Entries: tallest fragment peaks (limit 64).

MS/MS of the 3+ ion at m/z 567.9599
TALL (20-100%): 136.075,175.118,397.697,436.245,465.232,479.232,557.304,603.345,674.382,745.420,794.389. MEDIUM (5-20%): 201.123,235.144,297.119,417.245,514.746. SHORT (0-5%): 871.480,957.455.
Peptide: HRLSNEGYAASVLER [high, 90%]
Modifications: none
Elemental formula: C72H116N24O24
Calculated monoisotopic mass: 1700.8594 Da
Error: -0.9 ppm
Intensity explained: 78%
Bonds covered: 6 of 14
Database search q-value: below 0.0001
Species: Pseudomonas putida
Stretches of unproven order: H1-G7, S11-V12, L13-E14
Peak annotations: 136.08 -> immonium Y; 175.12 -> y1; 201.12 -> internal LS; 397.70 -> b7^2; 417.25 -> y3; 479.23 -> b8^2; 514.75 -> b9^2; 603.35 -> y5; 674.38 -> y6; 745.42 -> y7; 794.39 -> b7; 957.46 -> b8

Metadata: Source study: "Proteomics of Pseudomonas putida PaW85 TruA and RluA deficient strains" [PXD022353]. The material is from Pseudomonas putida KT2440. Protease used: trypsin. MS/MS acquired on LTQ Orbitrap XL.